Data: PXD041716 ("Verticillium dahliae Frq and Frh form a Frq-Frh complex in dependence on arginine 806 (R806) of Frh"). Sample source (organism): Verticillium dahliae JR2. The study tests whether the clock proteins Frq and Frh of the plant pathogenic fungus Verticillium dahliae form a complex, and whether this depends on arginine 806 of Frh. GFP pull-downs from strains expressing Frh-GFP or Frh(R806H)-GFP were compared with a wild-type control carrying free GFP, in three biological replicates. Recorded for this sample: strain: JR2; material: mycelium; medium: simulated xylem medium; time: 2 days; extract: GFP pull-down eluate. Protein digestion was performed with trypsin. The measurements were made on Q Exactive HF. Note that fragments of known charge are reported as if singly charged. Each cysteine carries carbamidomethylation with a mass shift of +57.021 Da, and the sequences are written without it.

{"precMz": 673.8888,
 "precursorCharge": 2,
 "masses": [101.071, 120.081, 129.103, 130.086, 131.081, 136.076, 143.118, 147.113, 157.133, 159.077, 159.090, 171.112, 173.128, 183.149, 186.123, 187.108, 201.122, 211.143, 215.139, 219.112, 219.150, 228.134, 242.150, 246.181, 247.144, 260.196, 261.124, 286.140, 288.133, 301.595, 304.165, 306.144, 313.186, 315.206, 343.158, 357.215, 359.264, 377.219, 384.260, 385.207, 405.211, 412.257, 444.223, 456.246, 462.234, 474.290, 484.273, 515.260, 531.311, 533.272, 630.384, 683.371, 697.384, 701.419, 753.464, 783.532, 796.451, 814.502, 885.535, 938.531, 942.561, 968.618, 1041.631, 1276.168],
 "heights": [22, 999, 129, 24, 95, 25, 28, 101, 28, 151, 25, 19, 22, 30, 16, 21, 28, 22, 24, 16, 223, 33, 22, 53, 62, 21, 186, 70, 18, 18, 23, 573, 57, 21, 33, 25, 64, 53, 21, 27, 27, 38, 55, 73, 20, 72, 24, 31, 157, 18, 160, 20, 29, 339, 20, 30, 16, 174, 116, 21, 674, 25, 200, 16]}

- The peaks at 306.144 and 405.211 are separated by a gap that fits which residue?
  Spacing 99.067 -> valine (V), residue mass 99.068.

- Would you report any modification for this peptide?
  No modification to report.

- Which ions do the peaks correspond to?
  120.081: immonium F
129.103: y1-H2O+
130.086: y1-NH3+
131.081: a2+
143.118: AV-CO internal
147.113: y1+
159.077: b2+
171.112: AV internal
219.112: AF internal
219.150: FV-CO internal
228.134: VGA internal
242.150: GAI internal
246.181: y2+
247.144: FV internal
286.140: GDL internal
288.133: b3-H2O+
304.165: FVG internal
306.144: b3+
313.186: GAIA internal
343.158: AVGD internal
359.264: y3+
377.219: a4+
385.207: VGDL internal
405.211: b4+
444.223: b5-H2O+
462.234: b5+
474.290: y4+
515.260: b6-H2O+
531.311: y5+
533.272: b6+
630.384: y6+
701.419: y7+
814.502: y8+
885.535: y9+
942.561: y10+
1041.631: y11+

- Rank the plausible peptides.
  #1 SAFVGAIAVGDLVK, probability 99%

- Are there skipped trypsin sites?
  No missed sites.

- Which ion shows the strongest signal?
  m/z 120.081, ion immonium F, the immonium ion of phenylalanine.